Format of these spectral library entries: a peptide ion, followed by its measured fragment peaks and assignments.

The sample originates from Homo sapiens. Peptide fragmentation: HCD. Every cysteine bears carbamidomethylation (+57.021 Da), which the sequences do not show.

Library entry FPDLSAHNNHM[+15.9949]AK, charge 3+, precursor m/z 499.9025
110.072; 13 <imm. H>
120.081; 100 <imm. F>
129.103; 10 <y1-H2O>
130.087; 4 <y1-NH3>
147.114; 5 <y1>
185.093; 7 <PD-CO internal>
201.124; 7 <y2-NH3>
213.088; 22 <PD internal>
217.135; 12 <a2>
218.153; 6 <y2>
229.119; 4 <DL internal>
245.129; 6 <b2>
301.188; 3 <y3-CH4SO>
311.153; 4
326.172; 6 <PDL internal>
365.186; 6 <y3>
365.670; 3 <y6++>
366.979; 6
376.194; 4
402.199; 4 <y7-CH4SO++>
423.873; 4
429.548; 18
434.199; 12 <y7++>
438.239; 3
444.876; 5
445.204; 13
450.880; 78 <y12+++>
469.718; 6 <y8++>
479.730; 3
481.234; 7 <y9-CH4SO++>
482.950; 4
494.230; 4 <precursor-NH3+++>
502.245; 4 <y4>
504.227; 3 <y9-H2O++>
513.237; 16 <y9++>
537.777; 9 <y10-CH4SO++>
561.268; 4 <y10-NH3++>
567.248; 6
569.777; 26 <y10++>
570.771; 6
586.287; 3
586.779; 5
595.290; 26 <y11-CH4SO++>
602.760; 6
611.774; 3
616.283; 6
618.287; 4 <y11-H2O++>
618.780; 9 <y11-NH3++>
621.301; 4 <PDLSAH internal>
627.290; 47 <y11++>
634.816; 3
635.307; 4
643.817; 31 <y12-CH4SO++>
666.334; 8 <y6-CH4SO>
666.812; 4 <y12-H2O++>
667.311; 11
675.818; 39 <y12++>
730.333; 12 <y6>
803.388; 5
867.396; 6 <y7>
874.427; 3 <y8-CH4SO>
938.425; 4 <y8>
961.467; 4 <y9-CH4SO>
1025.465; 4 <y9>
Estimated confidence: 99%